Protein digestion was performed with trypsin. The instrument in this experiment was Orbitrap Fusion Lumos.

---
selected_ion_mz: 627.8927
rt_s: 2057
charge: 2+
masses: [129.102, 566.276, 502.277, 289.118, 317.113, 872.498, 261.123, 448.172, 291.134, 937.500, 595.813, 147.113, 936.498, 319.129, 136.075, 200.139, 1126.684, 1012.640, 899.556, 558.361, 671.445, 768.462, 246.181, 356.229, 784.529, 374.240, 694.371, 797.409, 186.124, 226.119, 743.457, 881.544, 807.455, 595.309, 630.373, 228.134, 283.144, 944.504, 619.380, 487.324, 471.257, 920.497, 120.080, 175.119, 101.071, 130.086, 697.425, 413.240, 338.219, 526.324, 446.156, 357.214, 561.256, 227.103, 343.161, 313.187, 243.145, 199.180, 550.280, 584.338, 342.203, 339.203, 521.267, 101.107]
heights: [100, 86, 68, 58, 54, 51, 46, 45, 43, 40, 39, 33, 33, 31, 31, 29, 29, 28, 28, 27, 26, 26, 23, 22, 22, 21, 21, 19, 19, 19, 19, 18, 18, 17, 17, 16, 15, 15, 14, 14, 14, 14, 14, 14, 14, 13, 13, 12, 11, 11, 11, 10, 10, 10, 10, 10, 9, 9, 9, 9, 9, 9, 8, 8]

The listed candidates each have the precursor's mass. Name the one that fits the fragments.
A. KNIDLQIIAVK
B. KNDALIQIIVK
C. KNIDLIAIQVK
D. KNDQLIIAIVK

Answer: C
Matched fragment ions of the b and y series: 12 for A, 5 for B, 17 for C and 6 for D.

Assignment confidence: 0.99
Marked peaks: 129.102: y1-H2O; 147.113: y1; 1126.684: y10; 1012.640: y9; 899.556: y8; 558.361: y5; 671.445: y6; 768.462: b7; 246.181: y2; 356.229: b3; 784.529: y7; 374.240: y3; 226.119: b2-NH3; 881.544: b8; 619.380: p-NH3++; 487.324: y4; 471.257: b4; 101.071: imm(Q); 130.086: y1-NH3; 697.425: b6; 413.240: int DLIA; 338.219: b3-H2O; 357.214: y3-NH3; 343.161: int NID; 313.187: int AIQ; 243.145: b2; 584.338: b5; 342.203: int IDL; 339.203: b3-NH3; 101.107: a1